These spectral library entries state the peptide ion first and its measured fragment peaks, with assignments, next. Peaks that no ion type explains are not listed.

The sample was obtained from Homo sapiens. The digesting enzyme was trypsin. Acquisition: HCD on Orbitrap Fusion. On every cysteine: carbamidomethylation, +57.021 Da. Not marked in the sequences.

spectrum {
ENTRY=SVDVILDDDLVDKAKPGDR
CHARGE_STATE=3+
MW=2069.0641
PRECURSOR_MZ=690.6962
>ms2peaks
{159.113, 60%} a2,{175.119, 18%} y1,{187.107, 34%} b2,{215.102, 9%} int(VD),{302.134, 60%} b3,{373.207, 18%} a4,{401.202, 29%} b4,{444.219, 25%} y4,{459.171, 7%} int(LDDD),{486.291, 6%} a5
{514.285, 8%} b5,{549.817, 6%} y10++,{607.328, 6%} y11++,{643.349, 7%} y6,{664.843, 12%} y12++,{722.355, 48%} y13++,{771.443, 8%} y7,{778.897, 75%} y14++,{779.398, 92%} y14++ M+1,{835.438, 90%} y15++
{884.971, 16%} y16++,{885.473, 27%} y16++ M+1,{933.480, 5%} y17-H2O++,{942.486, 70%} y17++,{942.987, 100%} y17++ M+1,{985.538, 5%} y9
}
Estimated confidence: confident

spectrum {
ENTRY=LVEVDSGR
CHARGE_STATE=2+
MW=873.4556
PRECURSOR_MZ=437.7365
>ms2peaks
{175.118, 28%} y1,{185.164, 70%} a2,{201.123, 10%} int(VE-CO),{211.107, 4%} int(VE-H2O),{213.159, 29%} b2,{229.117, 8%} int(VE),{319.171, 37%} y3,{342.201, 5%} b3,{434.198, 43%} y4,{533.267, 35%} y5
{644.296, 8%} y6-H2O,{662.308, 100%} y6,{761.378, 22%} y7
}
Estimated confidence: confident